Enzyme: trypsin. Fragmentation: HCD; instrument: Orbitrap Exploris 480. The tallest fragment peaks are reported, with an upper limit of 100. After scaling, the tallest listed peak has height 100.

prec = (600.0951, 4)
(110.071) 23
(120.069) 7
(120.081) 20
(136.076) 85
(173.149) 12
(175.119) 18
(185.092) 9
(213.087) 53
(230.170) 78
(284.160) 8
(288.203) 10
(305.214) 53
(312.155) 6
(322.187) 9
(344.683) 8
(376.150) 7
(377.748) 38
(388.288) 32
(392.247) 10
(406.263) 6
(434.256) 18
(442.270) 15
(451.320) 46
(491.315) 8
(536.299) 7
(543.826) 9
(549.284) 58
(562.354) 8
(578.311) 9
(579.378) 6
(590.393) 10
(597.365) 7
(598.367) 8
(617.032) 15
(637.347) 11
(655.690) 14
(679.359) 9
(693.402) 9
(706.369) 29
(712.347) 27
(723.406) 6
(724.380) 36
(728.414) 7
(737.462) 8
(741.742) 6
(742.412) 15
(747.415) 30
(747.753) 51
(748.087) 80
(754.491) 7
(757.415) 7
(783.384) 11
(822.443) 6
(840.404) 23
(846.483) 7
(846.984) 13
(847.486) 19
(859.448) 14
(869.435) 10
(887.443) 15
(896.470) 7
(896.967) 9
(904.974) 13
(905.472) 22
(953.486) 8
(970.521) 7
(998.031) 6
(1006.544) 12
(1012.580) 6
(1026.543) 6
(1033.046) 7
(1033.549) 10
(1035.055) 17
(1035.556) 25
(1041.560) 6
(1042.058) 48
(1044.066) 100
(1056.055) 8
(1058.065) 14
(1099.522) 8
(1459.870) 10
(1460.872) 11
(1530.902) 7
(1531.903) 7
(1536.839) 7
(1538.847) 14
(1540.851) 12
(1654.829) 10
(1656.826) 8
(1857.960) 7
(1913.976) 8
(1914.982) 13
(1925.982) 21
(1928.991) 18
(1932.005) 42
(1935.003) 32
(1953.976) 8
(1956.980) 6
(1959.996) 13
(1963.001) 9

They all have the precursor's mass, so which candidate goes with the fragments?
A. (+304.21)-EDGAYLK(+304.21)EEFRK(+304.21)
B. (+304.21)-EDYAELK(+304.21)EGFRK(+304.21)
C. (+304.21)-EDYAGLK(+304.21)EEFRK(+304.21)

Candidate C, (+304.21)-EDYAGLK(+304.21)EEFRK(+304.21). Match counts for b and y ions: 12 for A, 10 for B and 14 for C.

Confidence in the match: 99%
Annotation: F immonium at 120.081, Y immonium at 136.076, intact tag at 305.214, y3++ at 377.748, a1+ at 406.263, b1+ at 434.256, y4++ at 442.270, y1+ at 451.320, b2+ at 549.284, y2-NH3+ at 590.393, y10+++ at 617.032, b7++ at 693.402, b3+ at 712.347, y3-NH3+ at 737.462, y3+ at 754.491, b4+ at 783.384, b9++ at 822.443, b5+ at 840.404, b6+ at 953.486, y5+ at 1012.580